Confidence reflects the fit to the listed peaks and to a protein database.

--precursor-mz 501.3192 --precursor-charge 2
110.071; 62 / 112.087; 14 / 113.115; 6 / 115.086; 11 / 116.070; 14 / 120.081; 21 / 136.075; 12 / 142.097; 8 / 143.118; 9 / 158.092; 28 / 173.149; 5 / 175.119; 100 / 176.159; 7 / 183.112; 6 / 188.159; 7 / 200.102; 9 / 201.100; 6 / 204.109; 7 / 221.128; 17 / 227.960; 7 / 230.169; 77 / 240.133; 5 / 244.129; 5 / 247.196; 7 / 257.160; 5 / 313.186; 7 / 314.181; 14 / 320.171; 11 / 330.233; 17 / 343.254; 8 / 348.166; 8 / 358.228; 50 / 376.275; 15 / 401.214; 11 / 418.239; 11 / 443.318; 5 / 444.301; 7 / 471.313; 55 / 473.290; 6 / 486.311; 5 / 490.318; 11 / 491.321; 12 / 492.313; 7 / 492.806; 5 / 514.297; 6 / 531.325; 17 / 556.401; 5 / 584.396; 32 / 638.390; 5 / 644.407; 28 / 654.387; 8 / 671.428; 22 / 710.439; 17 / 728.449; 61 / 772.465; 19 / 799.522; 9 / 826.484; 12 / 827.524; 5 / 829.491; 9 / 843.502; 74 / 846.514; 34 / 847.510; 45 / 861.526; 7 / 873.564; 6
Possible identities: {"(tmt)-QLLSGVR": 0.99}
Molecular formula: C41[13C]4H81N12[15N]O12 | Error: +0.6 ppm | Intensity explained: 53% | Bond coverage: 6 of 6 | Protein's organism: Drosophila melanogaster | Observed mass: 1000.624 Da | Order taken from the database: none
Annotated peaks: 175.119 [y1+] | 418.239 [y4+] | 531.325 [y5+] | 644.407 [y6+] | 358.228 [b1+] | 471.313 [b2+] | 584.396 [b3+] | 671.428 [b4+] | 728.449 [b5+] | 827.524 [b6+] | 158.092 [y1-NH3+] | 257.160 [y2-NH3+] | 314.181 [y3-NH3+] | 401.214 [y4-NH3+] | 514.297 [y5-NH3+] | 710.439 [b5-H2O+] | 330.233 [a1+] | 443.318 [a2+] | 556.401 [a3+] | 799.522 [a6+] | 492.313 [precursor-H2O++] | 492.806 [precursor-NH3++] | 244.129 [int. SGV] | 112.087 [imm. R-NH3] | 230.169 [intact tag]

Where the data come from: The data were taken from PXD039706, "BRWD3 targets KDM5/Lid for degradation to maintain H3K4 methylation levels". The sample comes from Drosophila melanogaster. Sample details: material: embryos; time: 18-24 h after egg laying; extract: anti-HA immunoprecipitation; mixed conditions: BRWD3-HA IP and Oregon-R control IP, 3 replicates each. Digest: trypsin. Which instrument and fragmentation? Orbitrap Fusion and HCD.